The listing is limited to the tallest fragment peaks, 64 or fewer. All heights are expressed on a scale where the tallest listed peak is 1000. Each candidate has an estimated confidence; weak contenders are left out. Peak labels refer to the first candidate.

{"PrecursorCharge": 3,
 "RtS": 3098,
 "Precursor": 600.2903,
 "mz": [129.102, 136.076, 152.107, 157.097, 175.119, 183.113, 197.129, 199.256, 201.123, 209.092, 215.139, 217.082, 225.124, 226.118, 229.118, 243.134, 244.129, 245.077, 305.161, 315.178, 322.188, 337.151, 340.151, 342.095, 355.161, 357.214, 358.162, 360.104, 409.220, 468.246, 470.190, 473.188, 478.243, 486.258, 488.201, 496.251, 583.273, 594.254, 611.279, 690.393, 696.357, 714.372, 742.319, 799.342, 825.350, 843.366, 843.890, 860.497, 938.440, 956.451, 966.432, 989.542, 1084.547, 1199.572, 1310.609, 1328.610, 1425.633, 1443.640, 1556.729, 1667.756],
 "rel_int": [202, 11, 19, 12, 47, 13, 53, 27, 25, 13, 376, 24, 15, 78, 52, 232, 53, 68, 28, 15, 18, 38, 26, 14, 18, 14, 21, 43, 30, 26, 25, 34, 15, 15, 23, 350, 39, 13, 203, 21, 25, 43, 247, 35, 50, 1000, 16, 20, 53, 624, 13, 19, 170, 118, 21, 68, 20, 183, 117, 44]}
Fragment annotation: 175.119 y1, 201.123 int(ID-28), 215.139 a2, 217.082 int(DE-28), 225.124 b2-18, 229.118 int(ID), 243.134 b2, 244.129 int(DK), 245.077 int(DE), 305.161 y2-17, 322.188 y2, 340.151 int(EID-18), 342.095 int(DED-18), 357.214 int(DKI), 358.162 int(EID), 360.104 int(DED), 409.220 y3, 473.188 int(IDED), 478.243 y4-18, 486.258 int(EDKI), 488.201 int(DEDK), 496.251 y4, 594.254 y5-17, 611.279 y5, 742.319 y6, 825.350 y7-18, 843.366 y7, 938.440 y8-18, 956.451 y8, 1084.547 y9, 1199.572 y10, 1310.609 y11-18, 1328.610 y11, 1425.633 y12-18, 1443.640 y12, 1556.729 y13, 1667.756 y14-18
Proposed peptide: LEIDEDKITMDSSFR, probability 0.99
Calculated mass: 1797.8455 Da
Mass error: +2.0 ppm
Share of listed intensity explained: 85%
Bond coverage: 13 of 14
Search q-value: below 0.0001
Measured neutral mass: 1797.849 Da
Order not shown by the fragments: L1-E2

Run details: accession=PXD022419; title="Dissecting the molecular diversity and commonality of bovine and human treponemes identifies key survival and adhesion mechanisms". The enzyme used for digestion was trypsin. Instrument of acquisition: Q Exactive.